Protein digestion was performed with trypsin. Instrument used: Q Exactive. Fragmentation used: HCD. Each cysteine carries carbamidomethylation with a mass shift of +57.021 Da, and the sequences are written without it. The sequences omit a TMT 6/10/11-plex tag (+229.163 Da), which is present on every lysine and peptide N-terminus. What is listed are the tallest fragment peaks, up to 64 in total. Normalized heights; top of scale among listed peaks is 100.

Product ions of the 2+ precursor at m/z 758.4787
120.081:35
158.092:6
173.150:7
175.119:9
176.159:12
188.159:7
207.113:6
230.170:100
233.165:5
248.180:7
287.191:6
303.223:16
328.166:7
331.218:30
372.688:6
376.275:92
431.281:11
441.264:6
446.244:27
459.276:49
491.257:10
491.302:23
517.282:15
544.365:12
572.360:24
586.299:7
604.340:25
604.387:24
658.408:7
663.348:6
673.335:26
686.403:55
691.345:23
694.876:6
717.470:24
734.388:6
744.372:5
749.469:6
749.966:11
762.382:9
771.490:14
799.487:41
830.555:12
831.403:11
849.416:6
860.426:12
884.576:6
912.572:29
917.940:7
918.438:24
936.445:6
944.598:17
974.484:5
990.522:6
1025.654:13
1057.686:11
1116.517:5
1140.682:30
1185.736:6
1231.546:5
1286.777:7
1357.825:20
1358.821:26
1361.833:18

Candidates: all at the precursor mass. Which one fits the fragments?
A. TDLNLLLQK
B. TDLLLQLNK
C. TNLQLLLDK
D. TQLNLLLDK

Choose D, TQLNLLLDK. Ion types: b and y; matched: 5 for A, 5 for B, 12 for C and 16 for D.

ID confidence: near certain
Interpreted peaks: y1 376.275, y2 491.302, y3 604.387, y4 717.470, y5 830.555, y6 944.598, y7 1057.686, y8 1185.736, b1 331.218, b2 459.276, b3 572.360, b4 686.403, b5 799.487, b6 912.572, b7 1025.654, b8 1140.682, b2-18 441.264, a1 303.223, a2 431.281, a3 544.365, a4 658.408, a5 771.490, a6 884.576, prec-18(2+) 749.469, prec-17(2+) 749.966, cleaved tag 230.170